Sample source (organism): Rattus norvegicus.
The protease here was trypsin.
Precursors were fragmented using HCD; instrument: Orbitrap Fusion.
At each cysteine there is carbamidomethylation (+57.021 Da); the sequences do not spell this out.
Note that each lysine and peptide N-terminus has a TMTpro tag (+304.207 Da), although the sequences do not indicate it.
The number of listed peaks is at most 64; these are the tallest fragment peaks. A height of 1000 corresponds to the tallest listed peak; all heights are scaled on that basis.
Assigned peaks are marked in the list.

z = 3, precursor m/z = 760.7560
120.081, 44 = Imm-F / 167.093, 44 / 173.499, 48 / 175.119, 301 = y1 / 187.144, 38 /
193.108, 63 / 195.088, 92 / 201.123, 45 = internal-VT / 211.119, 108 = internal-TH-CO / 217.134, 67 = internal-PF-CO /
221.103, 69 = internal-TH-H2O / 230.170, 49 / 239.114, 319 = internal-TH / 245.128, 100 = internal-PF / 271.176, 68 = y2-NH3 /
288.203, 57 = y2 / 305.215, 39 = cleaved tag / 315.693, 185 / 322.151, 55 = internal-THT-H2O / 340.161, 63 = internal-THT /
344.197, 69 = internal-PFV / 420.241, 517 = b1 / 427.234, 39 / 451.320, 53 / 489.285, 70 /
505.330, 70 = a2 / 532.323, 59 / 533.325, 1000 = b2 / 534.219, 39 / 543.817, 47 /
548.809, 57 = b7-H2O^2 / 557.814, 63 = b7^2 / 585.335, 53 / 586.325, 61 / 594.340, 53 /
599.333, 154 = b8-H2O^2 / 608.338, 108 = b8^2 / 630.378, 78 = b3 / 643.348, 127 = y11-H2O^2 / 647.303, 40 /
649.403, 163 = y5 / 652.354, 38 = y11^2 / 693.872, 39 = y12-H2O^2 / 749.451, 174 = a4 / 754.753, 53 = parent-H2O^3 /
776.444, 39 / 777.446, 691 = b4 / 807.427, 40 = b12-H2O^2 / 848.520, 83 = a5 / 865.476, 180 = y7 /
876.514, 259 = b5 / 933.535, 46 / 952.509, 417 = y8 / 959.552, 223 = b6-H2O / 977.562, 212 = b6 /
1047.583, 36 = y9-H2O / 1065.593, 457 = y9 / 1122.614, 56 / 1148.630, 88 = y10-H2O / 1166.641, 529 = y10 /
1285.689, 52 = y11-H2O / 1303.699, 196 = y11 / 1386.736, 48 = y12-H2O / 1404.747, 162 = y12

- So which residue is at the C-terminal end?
  Residue: arginine (R).

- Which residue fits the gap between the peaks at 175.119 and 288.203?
  Peak-to-peak difference 113.084; matches leucine or isoleucine (L/I), residue mass 113.084.

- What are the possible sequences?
  DLPFVTHTLSSEFTILR 99%

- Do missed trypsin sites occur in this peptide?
  No site was missed.

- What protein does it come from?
  Opposite strand transcription unit to Stag3 (Castor2, A6J0K8), residues 131 to 147 (not unique: other genes encoding it, 1).

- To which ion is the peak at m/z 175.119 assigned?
  mz=175.119; ion=y1; description=the last residue (R), charge 1+

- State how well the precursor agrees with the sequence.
  -1.1 ppm, based on a calculated m/z of 760.7568.